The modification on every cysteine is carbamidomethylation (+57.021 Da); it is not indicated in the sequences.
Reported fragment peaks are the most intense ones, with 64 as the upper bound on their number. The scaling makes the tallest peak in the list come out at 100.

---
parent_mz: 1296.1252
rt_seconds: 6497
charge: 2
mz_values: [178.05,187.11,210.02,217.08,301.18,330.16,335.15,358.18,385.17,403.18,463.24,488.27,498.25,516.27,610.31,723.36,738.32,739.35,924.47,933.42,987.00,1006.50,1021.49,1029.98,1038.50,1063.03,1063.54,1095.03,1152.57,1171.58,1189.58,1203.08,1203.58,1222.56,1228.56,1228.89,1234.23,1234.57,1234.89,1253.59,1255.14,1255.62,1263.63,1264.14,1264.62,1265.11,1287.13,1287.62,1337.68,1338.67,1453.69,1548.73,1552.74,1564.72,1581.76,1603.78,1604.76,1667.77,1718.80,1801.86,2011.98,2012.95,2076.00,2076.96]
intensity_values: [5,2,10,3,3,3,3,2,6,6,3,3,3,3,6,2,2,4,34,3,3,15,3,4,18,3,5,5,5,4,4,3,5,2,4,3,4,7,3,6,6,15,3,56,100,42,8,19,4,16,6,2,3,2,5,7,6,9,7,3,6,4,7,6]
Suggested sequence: SVSELPIM[+15.9949]HQDWLN[+0.9840]GKEFKCR, almost certain
Theoretical neutral mass: 2590.2308 Da
Error: +1.9 ppm
Neutral mass: 2590.236 Da
Peak identities:
mz,ion
924.47,y7
1287.62,prec-NH3++
1038.50,y16++
1338.67,y10
1006.50,y16-CH4SO++
1667.77,b14
1287.13,prec-H2O++
1718.80,y13
1603.78,b14-CH4SO
2076.00,y16
1253.59,b11
403.18,b4
610.31,y4
2011.98,y16-CH4SO
1453.69,y11
385.17,b4-H2O
1581.76,y12
1203.58,y19++ 13C
1152.57,y9
1063.54,y17-CH4SO++ 13C
1095.03,y17++
1189.58,b11-CH4SO
739.35,y5
1029.98,y16-NH3++
1552.74,b13
335.15,y2
463.24,y3
1203.08,y19++
1063.03,y17-CH4SO++
516.27,b5
933.42,y14++
498.25,b5-H2O
330.16,internal SEL
488.27,a5
1021.49,y8-H2O
358.18,internal PIM[+15.9949]
738.32,internal PIM[+15.9949]HQD
1564.72,y12-NH3
187.11,b2

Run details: Species listed for the study: Homo sapiens and Mus musculus. Protease for the digest: trypsin. Acquisition instrument: Q Exactive.